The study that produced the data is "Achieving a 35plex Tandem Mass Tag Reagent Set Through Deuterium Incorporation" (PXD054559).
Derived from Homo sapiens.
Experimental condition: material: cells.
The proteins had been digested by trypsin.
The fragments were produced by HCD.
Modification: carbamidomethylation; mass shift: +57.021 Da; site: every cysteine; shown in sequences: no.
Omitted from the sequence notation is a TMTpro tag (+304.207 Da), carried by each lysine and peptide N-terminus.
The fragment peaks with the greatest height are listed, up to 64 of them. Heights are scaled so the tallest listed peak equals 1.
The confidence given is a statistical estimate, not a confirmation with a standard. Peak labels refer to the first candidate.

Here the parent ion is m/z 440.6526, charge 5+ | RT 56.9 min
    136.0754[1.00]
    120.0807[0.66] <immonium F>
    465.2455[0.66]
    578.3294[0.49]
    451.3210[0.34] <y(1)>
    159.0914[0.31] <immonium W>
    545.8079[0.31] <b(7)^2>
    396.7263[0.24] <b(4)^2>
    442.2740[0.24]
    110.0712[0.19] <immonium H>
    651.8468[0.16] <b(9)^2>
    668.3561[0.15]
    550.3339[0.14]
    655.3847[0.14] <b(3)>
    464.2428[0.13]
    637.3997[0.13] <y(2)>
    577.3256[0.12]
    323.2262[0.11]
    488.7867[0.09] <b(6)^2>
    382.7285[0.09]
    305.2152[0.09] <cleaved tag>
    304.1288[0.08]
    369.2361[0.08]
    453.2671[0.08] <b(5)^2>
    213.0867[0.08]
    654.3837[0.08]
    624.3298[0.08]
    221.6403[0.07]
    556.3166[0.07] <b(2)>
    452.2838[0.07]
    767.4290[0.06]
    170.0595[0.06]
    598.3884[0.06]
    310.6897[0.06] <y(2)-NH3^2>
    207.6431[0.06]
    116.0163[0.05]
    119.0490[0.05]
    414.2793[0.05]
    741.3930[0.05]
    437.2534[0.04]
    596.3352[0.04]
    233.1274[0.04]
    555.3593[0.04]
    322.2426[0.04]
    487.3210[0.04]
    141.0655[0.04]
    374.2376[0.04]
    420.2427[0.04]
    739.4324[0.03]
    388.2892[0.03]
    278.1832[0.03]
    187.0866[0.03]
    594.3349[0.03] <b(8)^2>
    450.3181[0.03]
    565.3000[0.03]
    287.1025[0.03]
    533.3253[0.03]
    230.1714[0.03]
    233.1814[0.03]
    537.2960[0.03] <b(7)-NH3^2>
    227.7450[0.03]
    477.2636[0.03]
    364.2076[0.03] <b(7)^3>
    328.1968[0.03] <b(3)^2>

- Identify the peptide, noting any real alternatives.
  NHVHIANPDFIWK
Match confidence: 90%
Alternative assignments: HNVHIANPDFIWK (5%)
Two adjacent residues could be the other way round.

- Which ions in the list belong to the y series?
  y1 and y2.

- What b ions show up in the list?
  b2, b3, b4, b5, b6, b7, b8 and b9.